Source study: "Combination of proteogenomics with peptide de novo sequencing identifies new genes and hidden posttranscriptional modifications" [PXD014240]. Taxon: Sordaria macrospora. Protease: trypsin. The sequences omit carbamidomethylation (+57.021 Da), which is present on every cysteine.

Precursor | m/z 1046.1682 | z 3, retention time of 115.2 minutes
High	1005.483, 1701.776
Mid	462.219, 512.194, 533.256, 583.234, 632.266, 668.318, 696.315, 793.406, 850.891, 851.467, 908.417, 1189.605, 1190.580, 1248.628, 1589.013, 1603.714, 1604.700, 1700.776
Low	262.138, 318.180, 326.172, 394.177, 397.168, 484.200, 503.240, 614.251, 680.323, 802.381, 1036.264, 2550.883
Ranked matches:
* SAVENMIGLFVM[Oxidation]QPPSDDAIPDLFAAEDK (0.90)
Mods: oxidation on M12
Theoretical neutral mass: 3135.4781 Da
Error: +1.5 ppm
Intensity explained: 61%
Bonds covered: 10 of 28
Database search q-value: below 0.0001
Organism: Sordaria macrospora
Measured neutral mass: 3135.483 Da
Fragment ions: 262.138: y_2, 318.180: internal GLF, 326.172: internal IPD, 394.177: internal FVM[Oxidation], 397.168: internal PPSD, 462.219: y_4, 484.200: b_5-NH3, 503.240: y_9++, 512.194: internal PPSDD, 533.256: y_5, 583.234: internal PPSDDA, 614.251: b_6-H2O, 632.266: b_6, 680.323: y_6, 793.406: y_7, 802.381: b_8, 850.891: y_16++, 1005.483: y_9, 1189.605: y_11, 1700.776: y_16